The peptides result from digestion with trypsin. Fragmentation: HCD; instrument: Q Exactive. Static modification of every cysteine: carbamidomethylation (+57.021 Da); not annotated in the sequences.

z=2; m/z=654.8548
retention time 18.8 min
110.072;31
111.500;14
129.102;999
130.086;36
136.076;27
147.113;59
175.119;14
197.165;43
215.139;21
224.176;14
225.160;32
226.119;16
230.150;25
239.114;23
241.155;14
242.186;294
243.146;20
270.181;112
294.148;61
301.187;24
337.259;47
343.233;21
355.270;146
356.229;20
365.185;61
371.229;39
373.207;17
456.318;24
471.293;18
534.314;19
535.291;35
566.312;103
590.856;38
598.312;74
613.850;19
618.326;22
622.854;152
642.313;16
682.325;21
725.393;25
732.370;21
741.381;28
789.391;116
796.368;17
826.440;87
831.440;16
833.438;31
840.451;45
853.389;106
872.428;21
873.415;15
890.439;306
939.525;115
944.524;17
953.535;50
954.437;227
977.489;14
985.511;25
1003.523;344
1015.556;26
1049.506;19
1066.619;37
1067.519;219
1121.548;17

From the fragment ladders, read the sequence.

Precursor neutral mass is 1307.695 Da (m/z 654.8548, charge state 2+).

The y series goes from the C-terminus, and its starting value is water plus a proton (19.018):
y1 147.113: +128.095 = K
y2 294.148: +147.035 = M(+15.99)
y3 365.185: +71.037 = A
y5 535.291: +170.106 = a gap (could be A + V, or G + L/I, in either order)
y6 682.325: +147.034 = M(+15.99)
y7 796.368: +114.043 = N
y8 853.389: +57.021 = G
y9 954.437: +101.048 = T
y10 1067.519: +113.082 = L/I
The whole peptide (MH+) lies 241.18 above the last y ion, matching a gap (could be K + L/I, in either order)

Start at 1.007 (a proton) and follow the b series from the N-terminus:
b2 242.186: +241.179 = a gap (could be K + L/I, in either order)
b3 355.270: +113.084 = L/I
b4 456.318: +101.048 = T
b? 831.440: +375.122 = an open gap
b? 944.524: +113.084 = L/I
b? 1015.556: +71.032 = A
Subtract the last b ion from the whole peptide (MH+, less water): 275.14 = a gap (could be F + Q, or K + M(+15.99), in either order)

Joining the ladders at b 831.440 and y 535.291: 57.02 = G

These singly charged ions give only part of the sequence: {241.179}LTGNM[Oxidation]GLAM[Oxidation]K. I and L are not distinguished.

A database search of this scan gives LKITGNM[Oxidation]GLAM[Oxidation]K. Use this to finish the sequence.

241.179 Da is LK, whose residues add up to 241.179.
Calculated mass 1307.694 Da; observed 1307.695 Da.

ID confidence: 0.99
Identified fragments: 147.113 = y1+, 294.148 = y2+, 365.185 = y3+, 535.291 = y5+, 682.325 = y6+, 796.368 = y7+, 853.389 = y8+, 954.437 = y9+, 1067.519 = y10+, 598.312 = y11++, 242.186 = b2+, 355.270 = b3+, 456.318 = b4+, 831.440 = b8+, 944.524 = b9+, 1015.556 = b10+, 129.102 = y1-H2O+, 130.086 = y1-NH3+, 230.150 = y2-CH4SO+, 301.187 = y3-CH4SO+, 471.293 = y5-CH4SO+, 618.326 = y6-CH4SO+, 732.370 = y7-CH4SO+, 789.391 = y8-CH4SO+, 890.439 = y9-CH4SO+, 1003.523 = y10-CH4SO+, 1049.506 = y10-H2O+, 566.312 = y11-CH4SO++, 224.176 = b2-H2O+, 225.160 = b2-NH3+, 337.259 = b3-H2O+, 622.854 = precursor-CH4SO++, 343.233 = int(KIT)